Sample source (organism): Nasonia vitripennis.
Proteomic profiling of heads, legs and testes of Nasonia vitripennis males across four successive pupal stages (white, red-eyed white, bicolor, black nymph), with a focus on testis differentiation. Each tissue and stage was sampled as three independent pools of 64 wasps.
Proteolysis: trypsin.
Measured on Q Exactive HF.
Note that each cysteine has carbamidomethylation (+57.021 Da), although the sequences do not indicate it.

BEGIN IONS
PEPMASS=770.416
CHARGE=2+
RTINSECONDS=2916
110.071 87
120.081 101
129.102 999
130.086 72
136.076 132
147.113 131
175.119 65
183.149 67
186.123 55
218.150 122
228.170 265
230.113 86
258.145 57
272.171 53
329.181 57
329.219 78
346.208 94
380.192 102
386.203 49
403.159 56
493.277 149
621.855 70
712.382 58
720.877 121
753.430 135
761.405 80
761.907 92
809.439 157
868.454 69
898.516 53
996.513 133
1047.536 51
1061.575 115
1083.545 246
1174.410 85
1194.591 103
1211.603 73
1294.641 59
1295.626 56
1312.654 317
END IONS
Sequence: VKTQSGADFLFQAK
Assignment confidence: 99%
Runners-up: none found
Calculated mass: 1538.8093 Da
Matched intensity: 71%
Backbone bonds with an ion: 11 of 13
Measured neutral mass: 1538.817 Da
Annotated peaks: 120.08 (imm. F), 129.10 (y1-H2O), 130.09 (y1-NH3), 147.11 (y1), 218.15 (y2), 228.17 (b2), 230.11 (internal TQ), 329.18 (y3-NH3), 329.22 (b3), 346.21 (y3), 493.28 (y4), 720.88 (y13++), 753.43 (y6), 761.41 (p-H2O++), 761.91 (p-H2O++ isotope), 868.45 (y7), 996.51 (y9), 1083.55 (y10), 1211.60 (y11), 1294.64 (y12-H2O), 1295.63 (y12-NH3), 1312.65 (y12)